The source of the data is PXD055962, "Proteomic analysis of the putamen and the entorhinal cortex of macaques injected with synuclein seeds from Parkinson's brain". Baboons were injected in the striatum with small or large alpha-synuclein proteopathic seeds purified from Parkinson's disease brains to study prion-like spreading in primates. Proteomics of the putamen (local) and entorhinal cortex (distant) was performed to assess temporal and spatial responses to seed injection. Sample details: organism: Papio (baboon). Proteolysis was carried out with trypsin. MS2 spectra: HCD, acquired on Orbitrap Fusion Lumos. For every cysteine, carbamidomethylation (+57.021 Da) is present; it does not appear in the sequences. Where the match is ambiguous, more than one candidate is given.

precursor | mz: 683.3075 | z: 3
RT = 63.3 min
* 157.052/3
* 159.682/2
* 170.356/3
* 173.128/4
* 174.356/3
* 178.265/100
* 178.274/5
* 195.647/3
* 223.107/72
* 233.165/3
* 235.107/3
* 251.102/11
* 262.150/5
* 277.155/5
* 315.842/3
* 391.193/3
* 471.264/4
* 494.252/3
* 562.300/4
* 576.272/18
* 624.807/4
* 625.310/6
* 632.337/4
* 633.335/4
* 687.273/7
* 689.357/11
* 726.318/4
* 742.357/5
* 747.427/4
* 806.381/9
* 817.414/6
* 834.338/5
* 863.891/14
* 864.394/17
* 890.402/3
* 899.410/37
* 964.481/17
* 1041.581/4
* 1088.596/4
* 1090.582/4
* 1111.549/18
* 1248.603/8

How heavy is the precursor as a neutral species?
The neutral mass is 2046.901 Da, from (m/z − 1.00728) × 3.

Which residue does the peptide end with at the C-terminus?
Arginine [R].

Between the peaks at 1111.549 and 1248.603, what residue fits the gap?
The separation is 137.054, consistent with histidine (H) at residue mass 137.059.

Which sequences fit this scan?
* SYADESFHFFQIGQESR (0.99)

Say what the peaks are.
| m/z | ion |
|---|---|
| 223.107 | a2 |
| 235.107 | YA internal |
| 251.102 | b2 |
| 262.150 | y2 |
| 391.193 | y3 |
| 576.272 | y5 |
| 624.807 | y10++ |
| 625.310 | y10++ M+1 |
| 689.357 | y6 |
| 806.381 | y13++ |
| 817.414 | y7 |
| 863.891 | y14++ |
| 864.394 | y14++ M+1 |
| 890.402 | y15-H2O++ |
| 899.410 | y15++ |
| 964.481 | y8 |
| 1111.549 | y9 |
| 1248.603 | y10 |

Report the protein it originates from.
Ankyrin 2 (ANK2, A0A2I3MZ30, Papio anubis), residues 3131 to 3147.